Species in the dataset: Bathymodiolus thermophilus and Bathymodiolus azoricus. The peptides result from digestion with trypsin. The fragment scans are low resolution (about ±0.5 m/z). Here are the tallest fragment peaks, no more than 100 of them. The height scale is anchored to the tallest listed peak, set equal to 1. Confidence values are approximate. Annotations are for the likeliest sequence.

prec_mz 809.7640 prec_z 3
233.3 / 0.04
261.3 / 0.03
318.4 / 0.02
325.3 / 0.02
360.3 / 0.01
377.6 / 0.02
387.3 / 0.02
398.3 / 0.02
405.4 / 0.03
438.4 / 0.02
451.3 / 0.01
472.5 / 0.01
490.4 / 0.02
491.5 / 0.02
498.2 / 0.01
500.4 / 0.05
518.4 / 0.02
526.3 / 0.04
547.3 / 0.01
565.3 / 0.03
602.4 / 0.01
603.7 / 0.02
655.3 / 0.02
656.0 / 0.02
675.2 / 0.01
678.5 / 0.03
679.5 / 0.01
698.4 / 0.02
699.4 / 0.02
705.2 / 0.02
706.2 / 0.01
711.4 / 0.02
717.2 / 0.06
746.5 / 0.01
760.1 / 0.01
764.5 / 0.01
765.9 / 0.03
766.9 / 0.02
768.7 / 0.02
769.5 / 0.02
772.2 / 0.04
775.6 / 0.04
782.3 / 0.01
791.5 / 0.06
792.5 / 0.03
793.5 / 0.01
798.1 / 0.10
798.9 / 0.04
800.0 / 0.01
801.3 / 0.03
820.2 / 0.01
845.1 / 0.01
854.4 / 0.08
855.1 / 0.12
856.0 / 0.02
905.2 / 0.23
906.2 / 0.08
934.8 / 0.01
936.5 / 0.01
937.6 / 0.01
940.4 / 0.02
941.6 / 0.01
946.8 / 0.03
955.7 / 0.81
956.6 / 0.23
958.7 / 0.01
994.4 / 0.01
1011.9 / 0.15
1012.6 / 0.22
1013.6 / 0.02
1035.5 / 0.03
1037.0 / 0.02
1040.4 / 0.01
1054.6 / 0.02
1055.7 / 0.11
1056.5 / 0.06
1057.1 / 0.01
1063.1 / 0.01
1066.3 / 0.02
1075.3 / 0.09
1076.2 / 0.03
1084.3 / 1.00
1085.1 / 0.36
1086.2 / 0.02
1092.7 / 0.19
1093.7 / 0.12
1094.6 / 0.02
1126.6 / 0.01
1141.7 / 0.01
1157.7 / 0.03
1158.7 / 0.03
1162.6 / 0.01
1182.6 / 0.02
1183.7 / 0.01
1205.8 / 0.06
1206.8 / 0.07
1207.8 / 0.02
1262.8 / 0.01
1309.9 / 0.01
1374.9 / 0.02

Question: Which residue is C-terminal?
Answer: K, lysine.

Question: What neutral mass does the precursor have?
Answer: 2426.270 Da, the result of (m/z minus 1.00728) times 3.

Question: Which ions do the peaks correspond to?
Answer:
698.4  y6
940.4  y8 +EL
655.3  y12²⁺
705.2  y13²⁺ +V
854.4  y16²⁺ +ADI
905.2  y17²⁺ +T
955.7  y18²⁺ +T
1055.7  y20²⁺ +SI
1084.3  y21²⁺ +G
1157.7  y22²⁺ +F
772.2  y22³⁺
261.3  b2 +LF
405.4  b4 +GS
518.4  b5 +I
791.5  b8 +TTA
1075.3  y21-H2O²⁺
387.3  b4-H2O
500.4  b5-H2O
233.3  a2
1011.9  y19²⁺ or y9
792.5  b8 iso1
941.6  y8 iso1

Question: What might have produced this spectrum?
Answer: LFGSITTADIVANLAELGHEVEK
ID confidence: near certain, 99%

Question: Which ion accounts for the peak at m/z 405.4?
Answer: The identity of the m/z 405.4 peak is b4: the first 4 residues (LFGS), charge 1+.